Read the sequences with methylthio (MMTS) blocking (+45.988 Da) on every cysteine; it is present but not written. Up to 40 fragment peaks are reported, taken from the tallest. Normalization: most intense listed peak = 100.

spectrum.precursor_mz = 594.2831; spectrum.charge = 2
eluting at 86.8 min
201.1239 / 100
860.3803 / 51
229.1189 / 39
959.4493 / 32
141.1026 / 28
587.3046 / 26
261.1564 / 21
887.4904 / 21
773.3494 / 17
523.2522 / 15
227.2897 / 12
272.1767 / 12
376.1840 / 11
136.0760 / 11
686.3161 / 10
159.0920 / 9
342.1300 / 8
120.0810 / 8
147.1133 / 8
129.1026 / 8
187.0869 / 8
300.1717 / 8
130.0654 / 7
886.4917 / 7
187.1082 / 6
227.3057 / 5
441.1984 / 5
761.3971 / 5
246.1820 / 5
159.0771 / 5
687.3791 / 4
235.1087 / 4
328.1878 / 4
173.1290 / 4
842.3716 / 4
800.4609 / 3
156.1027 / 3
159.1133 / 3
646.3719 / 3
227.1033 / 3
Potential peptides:
1) DIVSSYFDGGK [99%]
Error: +0.9 ppm
Intensity explained: 63%
Backbone bonds with an ion: 8 of 10
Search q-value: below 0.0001
Peak annotations:
ion	m/z
a(2)	201.1239
y(8)	860.3803
b(2)	229.1189
y(9)	959.4493
y(3)	261.1564
y(7)	773.3494
y(5)	523.2522
y(4)	376.1840
Y immonium	136.0760
y(6)	686.3161
F immonium	120.0810
y(1)	147.1133
y(1)-H2O	129.1026
y(2)-NH3	187.1082
b(3)	328.1878
y(8)-H2O	842.3716

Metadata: Sample: Arabidopsis thaliana. Conditions of this sample: strain: Col-0; material: seedlings, 7-day-old; extract: streptavidin pull-down of biotinylated proteins, on-bead trypsin digest. Protease used: trypsin. Mass spectrometer: Orbitrap Exploris 480. Fragmentation method: HCD.